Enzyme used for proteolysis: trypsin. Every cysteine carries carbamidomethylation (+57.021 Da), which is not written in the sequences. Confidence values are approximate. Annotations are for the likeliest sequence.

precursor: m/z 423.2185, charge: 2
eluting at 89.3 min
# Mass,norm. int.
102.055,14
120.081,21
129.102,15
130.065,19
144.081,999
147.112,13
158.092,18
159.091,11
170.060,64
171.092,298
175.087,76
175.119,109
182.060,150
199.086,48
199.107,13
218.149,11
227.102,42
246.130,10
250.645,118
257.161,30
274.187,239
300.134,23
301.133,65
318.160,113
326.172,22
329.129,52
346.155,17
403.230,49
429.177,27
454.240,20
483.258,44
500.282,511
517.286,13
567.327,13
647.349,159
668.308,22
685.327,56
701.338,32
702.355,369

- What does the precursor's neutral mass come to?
  844.422 Da, calculated as (m/z − 1.00728) × 2.

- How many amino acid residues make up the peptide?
  Length: 7 residues.

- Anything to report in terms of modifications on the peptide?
  Nope.

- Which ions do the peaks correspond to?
  imm(E) 102.055, y1-NH3 158.092, y1 175.119, y4++ 250.645, y2-NH3 257.161, y2 274.187, a3 318.160, internal PEV 326.172, b3-NH3 329.129, b3 346.155, y3 403.230, y4-NH3 483.258, y4 500.282

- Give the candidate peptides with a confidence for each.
  GKCPEVR, 0.95

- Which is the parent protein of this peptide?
  Ankyrin repeat domain 48 (Ankrd48, D3Z4K0), residues 719 to 725.

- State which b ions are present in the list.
  b3.

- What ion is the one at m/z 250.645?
  The peak at m/z 250.645 is assigned to y4++, which represents the last 4 residues (PEVR), charge 2+.